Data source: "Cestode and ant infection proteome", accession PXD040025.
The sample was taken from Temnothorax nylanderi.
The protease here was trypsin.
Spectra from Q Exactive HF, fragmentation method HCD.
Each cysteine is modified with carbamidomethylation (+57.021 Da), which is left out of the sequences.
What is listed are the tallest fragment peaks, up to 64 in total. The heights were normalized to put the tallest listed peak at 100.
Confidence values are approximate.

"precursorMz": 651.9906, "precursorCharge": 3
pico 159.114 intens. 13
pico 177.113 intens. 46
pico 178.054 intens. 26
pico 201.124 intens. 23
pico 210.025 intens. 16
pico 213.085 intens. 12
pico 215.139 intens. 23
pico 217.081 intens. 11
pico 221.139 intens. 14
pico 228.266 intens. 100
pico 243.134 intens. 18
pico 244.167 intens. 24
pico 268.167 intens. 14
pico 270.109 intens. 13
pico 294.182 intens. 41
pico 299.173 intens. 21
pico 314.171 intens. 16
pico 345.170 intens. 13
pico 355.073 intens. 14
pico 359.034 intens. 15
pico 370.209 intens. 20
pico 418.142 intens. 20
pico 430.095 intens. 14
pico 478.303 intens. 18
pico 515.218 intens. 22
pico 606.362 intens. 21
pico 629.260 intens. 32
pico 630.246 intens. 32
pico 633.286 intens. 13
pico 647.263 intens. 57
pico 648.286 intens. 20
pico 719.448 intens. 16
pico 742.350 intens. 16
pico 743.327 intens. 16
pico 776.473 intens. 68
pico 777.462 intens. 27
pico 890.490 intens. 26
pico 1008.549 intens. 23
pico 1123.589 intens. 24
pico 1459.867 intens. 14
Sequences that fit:
1) QTTSDNIADTMGLQAIFK (prob. 0.90)
Formula: C83H136N22O30S; Theoretical neutral mass: 1952.9513 Da; Precursor error: -0.7 ppm; Share of listed intensity explained: 49%; Bond coverage: 8 of 17; Observed mass: 1952.950 Da
Peaks accounted for:
ion	m/z
b2-NH3	213.09
internal DT	217.08
y2	294.18
internal NIA	299.17
internal GLQA	370.21
y4	478.30
b5-H2O	515.22
y5	606.36
b6-H2O	629.26
b6-NH3	630.25
b6	647.26
y6	719.45
b7-H2O	742.35
b7-NH3	743.33
y7	776.47
y8-NH3	890.49
y9	1008.55
y10	1123.59